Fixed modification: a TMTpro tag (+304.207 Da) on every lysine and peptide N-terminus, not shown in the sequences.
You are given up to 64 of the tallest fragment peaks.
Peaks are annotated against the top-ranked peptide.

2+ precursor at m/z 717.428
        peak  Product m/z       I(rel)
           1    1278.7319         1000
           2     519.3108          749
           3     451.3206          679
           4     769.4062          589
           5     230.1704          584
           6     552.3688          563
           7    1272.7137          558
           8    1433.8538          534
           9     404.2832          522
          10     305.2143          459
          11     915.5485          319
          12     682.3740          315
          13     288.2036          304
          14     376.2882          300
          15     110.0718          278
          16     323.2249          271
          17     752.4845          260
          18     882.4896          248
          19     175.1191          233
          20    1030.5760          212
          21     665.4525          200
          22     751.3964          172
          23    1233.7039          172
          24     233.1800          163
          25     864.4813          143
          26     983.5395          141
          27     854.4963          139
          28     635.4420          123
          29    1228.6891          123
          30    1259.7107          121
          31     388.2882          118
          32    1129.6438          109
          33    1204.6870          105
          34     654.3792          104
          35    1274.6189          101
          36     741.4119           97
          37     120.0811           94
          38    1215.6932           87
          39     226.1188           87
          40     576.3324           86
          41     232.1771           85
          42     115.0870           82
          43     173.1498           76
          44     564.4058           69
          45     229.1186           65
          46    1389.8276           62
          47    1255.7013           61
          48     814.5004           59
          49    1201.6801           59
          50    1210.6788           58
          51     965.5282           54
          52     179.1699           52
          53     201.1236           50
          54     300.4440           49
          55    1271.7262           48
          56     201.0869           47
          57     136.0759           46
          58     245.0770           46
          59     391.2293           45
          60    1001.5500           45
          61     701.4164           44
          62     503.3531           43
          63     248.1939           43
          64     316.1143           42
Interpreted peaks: {"451.3206": "y(1)", "552.3688": "y(2)", "665.4525": "y(3)", "752.4845": "y(4)", "915.5485": "y(5)", "1030.5760": "y(6)", "404.2832": "b(1)", "519.3108": "b(2)", "682.3740": "b(3)", "769.4062": "b(4)", "882.4896": "b(5)", "983.5395": "b(6)", "751.3964": "b(4)-H2O", "864.4813": "b(5)-H2O", "965.5282": "b(6)-H2O", "376.2882": "a(1)", "654.3792": "a(3)", "741.4119": "a(4)", "854.4963": "a(5)", "1433.8538": "prec", "201.1236": "internal SI", "136.0759": "immonium Y", "305.2143": "intact tag"}
Possible sequences: {"VDYSITK": 0.99}
Chemical formula: C53[13C]14H110N10[15N]4O19
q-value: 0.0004
Protein: Transformer-2 protein homolog alpha (TRA2A, Q13595)
Stretches of unproven order: none

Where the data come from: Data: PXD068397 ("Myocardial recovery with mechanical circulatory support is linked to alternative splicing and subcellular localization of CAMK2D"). The biological source of the sample is Homo sapiens. Cleaved with trypsin. MS/MS acquired on Q Exactive HF-X. Fragment peaks have been charge-reduced to 1+ wherever their charge could be determined.